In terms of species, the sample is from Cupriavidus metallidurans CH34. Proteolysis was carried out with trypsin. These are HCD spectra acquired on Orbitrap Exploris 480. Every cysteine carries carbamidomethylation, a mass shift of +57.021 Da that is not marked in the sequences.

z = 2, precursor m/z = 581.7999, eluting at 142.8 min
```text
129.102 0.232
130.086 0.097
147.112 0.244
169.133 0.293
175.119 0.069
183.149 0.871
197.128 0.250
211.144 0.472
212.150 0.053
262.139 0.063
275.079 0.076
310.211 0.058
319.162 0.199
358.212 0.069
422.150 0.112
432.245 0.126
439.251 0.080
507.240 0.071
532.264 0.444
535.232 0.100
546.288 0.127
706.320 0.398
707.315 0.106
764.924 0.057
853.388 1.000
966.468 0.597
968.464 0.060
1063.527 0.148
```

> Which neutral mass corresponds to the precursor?
1161.585 Da, where the mass equals 2 times (m/z − 1.00728).

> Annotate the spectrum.
129.102  y1-18
130.086  y1-17
147.112  y1
169.133  a2
183.149  internal PL-28
197.128  b2
211.144  internal PL
262.139  y2
275.079  internal CN
310.211  b3
319.162  y3
358.212  internal PLF
422.150  internal FCN
432.245  y4
532.264  y9(2+)
535.232  internal LFCN
546.288  y5
706.320  y6
853.388  y7
966.468  y8
1063.527  y9

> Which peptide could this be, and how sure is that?
1) VPLFCNIGDK (confidence 0.99)